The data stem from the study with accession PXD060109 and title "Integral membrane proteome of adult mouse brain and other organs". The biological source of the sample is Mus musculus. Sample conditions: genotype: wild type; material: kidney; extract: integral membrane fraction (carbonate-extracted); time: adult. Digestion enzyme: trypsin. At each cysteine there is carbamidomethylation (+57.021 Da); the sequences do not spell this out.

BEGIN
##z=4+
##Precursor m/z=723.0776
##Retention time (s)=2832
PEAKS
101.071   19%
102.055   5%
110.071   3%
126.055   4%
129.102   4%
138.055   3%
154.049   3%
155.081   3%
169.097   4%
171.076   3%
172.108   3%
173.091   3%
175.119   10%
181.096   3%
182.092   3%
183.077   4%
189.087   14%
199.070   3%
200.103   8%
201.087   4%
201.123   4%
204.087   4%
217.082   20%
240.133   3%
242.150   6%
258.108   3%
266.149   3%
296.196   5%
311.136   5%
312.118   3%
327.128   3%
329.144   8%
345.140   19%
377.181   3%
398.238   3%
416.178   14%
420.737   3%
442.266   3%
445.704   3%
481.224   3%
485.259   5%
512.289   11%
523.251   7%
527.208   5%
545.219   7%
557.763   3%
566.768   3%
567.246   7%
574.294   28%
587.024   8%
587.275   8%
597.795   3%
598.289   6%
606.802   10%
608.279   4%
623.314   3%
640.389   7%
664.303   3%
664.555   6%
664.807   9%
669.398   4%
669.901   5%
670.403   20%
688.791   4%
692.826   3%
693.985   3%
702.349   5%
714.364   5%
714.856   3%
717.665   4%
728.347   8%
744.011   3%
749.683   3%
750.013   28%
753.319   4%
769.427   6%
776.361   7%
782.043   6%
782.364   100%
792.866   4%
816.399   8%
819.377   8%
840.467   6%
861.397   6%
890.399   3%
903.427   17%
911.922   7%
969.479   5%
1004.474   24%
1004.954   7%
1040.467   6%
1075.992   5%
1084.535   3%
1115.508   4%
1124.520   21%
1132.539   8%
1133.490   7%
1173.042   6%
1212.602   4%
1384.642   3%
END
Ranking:
* SEQAEPPAAADTHEAGDQN(deam)EAEKSHLR, probability 95%
Modified residues: deamidation on N19 | Formula: C117H181N37O49 | Calculated mass: 2888.2809 Da | Mass error: +0.1 ppm | Intensity explained: 62% | Bond coverage: 21 of 26 | Source protein: Na(+)/H(+) exchange regulatory cofactor NHE-RF1 (Nherf1, P70441) | Neutral mass: 2888.281 Da | Order not shown by the fragments: S1-E2, A10-D11, G16-D17, S24-L26
Annotation: 782.364 = y22^3 | 750.013 = y21^3 | 1124.520 = y21^2 | 217.082 = b2 | 101.071 = imm. Q | 345.140 = b3 | 189.087 = a2 | 416.178 = b4 | 512.289 = y4 | 606.802 = y10^2 | 175.119 = y1 | 329.144 = internal EQA | 728.347 = y13^2 | 200.103 = internal QA | 911.922 = y16^2 | 523.251 = internal PPAAAD | 1004.954 = y18^2 | 545.219 = b5 | 640.389 = y5 | 1040.467 = y19^2 | 1173.042 = y22^2 | 840.467 = y7 | 598.289 = y10-17^2 | 769.427 = y6 | 861.397 = y15^2 | 1075.992 = y20^2 | 311.136 = internal EQA-18 | 102.055 = imm. E | 527.208 = b5-18 | 485.259 = y8^2 | 792.866 = y14^2 | 753.319 = b15^2 | 1212.602 = y10 | 1115.508 = y21-18^2 | 201.087 = internal AE | 183.077 = internal AE-18 | 717.665 = y20^3 | 169.097 = internal PA | 608.279 = y16^3 | 110.071 = imm. H | 240.133 = internal PAA | 199.070 = b2-18 | 692.826 = y12^2 | 258.108 = internal EQ | 1084.535 = y9 | 327.128 = b3-18 | 1384.642 = y12 | 420.737 = y7^2 | 266.149 = internal PPA | 172.108 = internal QA-28 | 693.985 = y19^3 | 173.091 = internal AE-28 | 597.795 = y10-18^2